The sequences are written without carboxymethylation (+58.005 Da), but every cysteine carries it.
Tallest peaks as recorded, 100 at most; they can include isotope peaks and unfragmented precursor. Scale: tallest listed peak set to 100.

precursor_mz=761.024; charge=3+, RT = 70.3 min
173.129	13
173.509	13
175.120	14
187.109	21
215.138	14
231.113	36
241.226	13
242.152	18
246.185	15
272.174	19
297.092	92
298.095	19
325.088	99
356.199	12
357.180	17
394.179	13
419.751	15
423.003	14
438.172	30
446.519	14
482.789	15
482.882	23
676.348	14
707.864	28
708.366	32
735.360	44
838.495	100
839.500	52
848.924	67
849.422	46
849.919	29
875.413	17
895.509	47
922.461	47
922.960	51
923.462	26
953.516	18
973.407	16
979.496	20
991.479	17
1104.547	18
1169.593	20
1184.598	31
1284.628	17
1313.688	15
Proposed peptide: CYLFGGLANDSEDPKNNIPR
ID confidence: very strong
Modified residues: only the fixed ones; Formula: C98H149N27O34S; Backbone bonds with an ion: 10 of 19; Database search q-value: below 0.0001; From protein: Host cell factor 1 (Hcfc1, Q61191); Position in protein: 149-168; Taxon: Mus musculus; Measured neutral mass: 2280.050 Da
Fragment ions: {"175.120": "y1", "272.174": "y2", "838.495": "y7", "419.751": "y7^2", "953.516": "y8", "1169.593": "y10", "1284.628": "y11", "735.360": "y13^2", "848.924": "y16^2", "922.461": "y17^2", "325.088": "b2", "438.172": "b3", "297.092": "a2", "242.152": "GLA internal", "298.095": "a2 iso1", "839.500": "y7 iso1", "849.422": "y16^2 iso1", "849.919": "y16^2 iso2", "922.960": "y17^2 iso1", "923.462": "y17^2 iso2"}

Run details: The specimen is from Mus musculus. Recorded for this sample: material: CD4+ T cells. The protease here was trypsin. Mass spectrometer: Orbitrap Fusion.